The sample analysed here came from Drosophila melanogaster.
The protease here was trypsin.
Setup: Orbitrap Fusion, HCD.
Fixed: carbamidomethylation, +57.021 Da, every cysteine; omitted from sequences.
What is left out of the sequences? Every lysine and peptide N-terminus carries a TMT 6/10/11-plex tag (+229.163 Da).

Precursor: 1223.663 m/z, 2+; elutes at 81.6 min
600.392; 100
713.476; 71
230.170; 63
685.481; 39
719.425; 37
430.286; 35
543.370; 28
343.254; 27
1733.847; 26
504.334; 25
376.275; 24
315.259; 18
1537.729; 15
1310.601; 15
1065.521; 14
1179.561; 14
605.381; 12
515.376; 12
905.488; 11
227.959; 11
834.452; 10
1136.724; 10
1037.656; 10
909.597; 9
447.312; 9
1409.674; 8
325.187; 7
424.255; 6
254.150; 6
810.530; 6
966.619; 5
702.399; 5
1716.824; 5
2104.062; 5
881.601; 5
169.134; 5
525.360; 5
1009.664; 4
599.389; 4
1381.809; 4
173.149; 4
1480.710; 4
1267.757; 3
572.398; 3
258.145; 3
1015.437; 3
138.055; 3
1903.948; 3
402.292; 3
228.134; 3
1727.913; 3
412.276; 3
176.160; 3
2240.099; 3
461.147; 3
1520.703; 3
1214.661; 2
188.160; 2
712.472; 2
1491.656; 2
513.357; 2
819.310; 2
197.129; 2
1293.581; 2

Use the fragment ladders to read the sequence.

The neutral mass is 2445.311 Da for the 2+ precursor at m/z 1223.663.

Start at 19.018 (water plus a proton) and follow the y series from the C-terminus:
y1 376.275: +357.257 = K(+229.16)
y2 447.312: +71.037 = A
y3 504.334: +57.022 = G
y4 605.381: +101.047 = T
y5 719.425: +114.044 = N
y6 834.452: +115.027 = D
y7 905.488: +71.036 = A
y8 1065.521: +160.033 = C(+57.02)
y9 1179.561: +114.040 = N
y10 1310.601: +131.040 = M
y11 1409.674: +99.073 = V
y12 1480.710: +71.036 = A
y13 1537.729: +57.019 = G
y15 1733.847: +196.118 = a gap that could be P + V
y17 1903.948: +170.101 = a gap that could be A + V, or G + L/I
y19 2104.062: +200.114 = a gap that could be L/I + S, or T + V
Beyond the last y ion, up to the whole peptide (MH+): 342.26 = L/I with the terminal +229.16

b ions in order from the N-terminus, measured from a proton (1.007):
b1 343.254: +342.247 = L/I with the terminal +229.16
b2 430.286: +87.032 = S
b3 543.370: +113.084 = L/I
b4 600.392: +57.022 = G
b5 713.476: +113.084 = L/I
b6 810.530: +97.054 = P
b7 909.597: +99.067 = V
b8 966.619: +57.022 = G
b9 1037.656: +71.037 = A
b10 1136.724: +99.068 = V
b11 1267.757: +131.033 = M
b12 1381.809: +114.052 = N
b ion 1727.913: +346.104 = a gap that could be C(+57.02) + W

For the matched peptide, ISLGLPVGAVMNCADNTGAK, the calculated mass is 2445.313 Da. The ladders do not distinguish L from I.

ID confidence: very strong, 99%
Fragment ions: 600.392 is b4 | 713.476 is b5 | 230.170 is tag ion | 685.481 is a5 | 719.425 is y5 | 430.286 is b2 | 543.370 is b3 | 343.254 is b1 | 1733.847 is y15 | 504.334 is y3 | 376.275 is y1 | 315.259 is a1 | 1537.729 is y13 | 1310.601 is y10 | 1065.521 is y8 | 1179.561 is y9 | 605.381 is y4 | 515.376 is a3 | 905.488 is y7 | 834.452 is y6 | 1136.724 is b10 | 1037.656 is b9 | 909.597 is b7 | 447.312 is y2 | 1409.674 is y11 | 325.187 is internal PVGA | 424.255 is internal PVGAV | 254.150 is internal PVG | 810.530 is b6 | 966.619 is b8 | 702.399 is y5-NH3 | 1716.824 is y15-NH3 | 2104.062 is y19 | 881.601 is a7 | 169.134 is internal PV-CO | 525.360 is b3-H2O | 1009.664 is a9 | 1381.809 is b12 | 1480.710 is y12 | 1267.757 is b11 | 572.398 is a4 | 258.145 is internal SLG | 1903.948 is y17 | 402.292 is a2 | 228.134 is internal VGA | 1727.913 is b15 | 412.276 is b2-H2O | 461.147 is internal NCAD | 1520.703 is y13-NH3 | 1214.661 is parent-H2O++ | 197.129 is internal PV | 1293.581 is y10-NH3